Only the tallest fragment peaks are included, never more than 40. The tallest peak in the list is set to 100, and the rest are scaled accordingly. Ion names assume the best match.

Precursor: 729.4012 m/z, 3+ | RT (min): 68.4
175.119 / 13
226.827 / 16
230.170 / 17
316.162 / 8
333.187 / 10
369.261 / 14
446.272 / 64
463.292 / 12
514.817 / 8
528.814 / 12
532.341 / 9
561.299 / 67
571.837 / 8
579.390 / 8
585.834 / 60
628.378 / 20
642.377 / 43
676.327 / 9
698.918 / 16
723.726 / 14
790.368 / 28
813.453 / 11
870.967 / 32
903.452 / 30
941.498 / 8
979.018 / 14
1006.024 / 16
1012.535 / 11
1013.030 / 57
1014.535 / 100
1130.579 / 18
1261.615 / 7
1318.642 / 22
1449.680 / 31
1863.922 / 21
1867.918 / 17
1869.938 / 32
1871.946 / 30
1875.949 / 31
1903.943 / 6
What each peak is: 175.119 = y1; 333.187 = y3; 446.272 = y4; 561.299 = y5; 676.327 = y6; 790.368 = y7; 903.452 = y8; 1130.579 = y10; 1261.615 = y11; 1318.642 = y12; 1449.680 = y13; 369.261 = b1²⁺; 463.292 = b3²⁺; 528.814 = b4²⁺; 585.834 = b5²⁺; 642.377 = b6²⁺; 698.918 = b7²⁺; 813.453 = b9²⁺; 870.967 = b10²⁺; 316.162 = y3-NH3; 723.726 = prec-NH3³⁺
Plausible peptides:
- [+304.2071]-K[+304.2071]MGMNIINDDITGR - 0.99
Modified residues: a TMTpro tag on the N-terminus and a TMTpro tag on K1; Chemical formula: C80[13C]14H162N22[15N]4O28S2; Monoisotopic mass: 2185.1844 Da; Matched intensity: 55%; Backbone bonds with an ion: 12 of 13; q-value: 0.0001; Neutral mass: 2185.182 Da

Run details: The peptides come from proteins digested with trypsin. Acquisition was done on Orbitrap Fusion Lumos.